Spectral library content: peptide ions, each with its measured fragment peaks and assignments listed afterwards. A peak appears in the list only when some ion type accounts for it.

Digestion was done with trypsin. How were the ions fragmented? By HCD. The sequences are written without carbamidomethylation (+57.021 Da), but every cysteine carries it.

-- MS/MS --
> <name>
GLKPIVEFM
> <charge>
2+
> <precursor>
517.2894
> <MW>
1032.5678
#mass/charge, rel. int., label
102.056, 0.10, E immonium
104.054, 0.11, M immonium
120.081, 1.00, F immonium
143.118, 0.31, a2
150.059, 0.44, y1
171.113, 0.14, b2
183.149, 0.08, internal-PI-CO
185.165, 0.07, internal-IV-CO
201.123, 0.06, internal-VE-CO
211.144, 0.11, internal-PI
213.161, 0.03, internal-IV
229.119, 0.07, internal-VE
297.127, 0.20, y2
310.213, 0.10, internal-PIV
339.239, 0.02, internal-LKP
376.188, 0.03, internal-VEF
438.307, 0.03, internal-KPIV
439.256, 0.12, internal-PIVE
509.345, 0.06, b5
608.413, 0.11, b6
719.441, 0.03, b7-H2O
737.461, 0.17, b7
884.529, 0.03, b8
Estimated probability: 0.98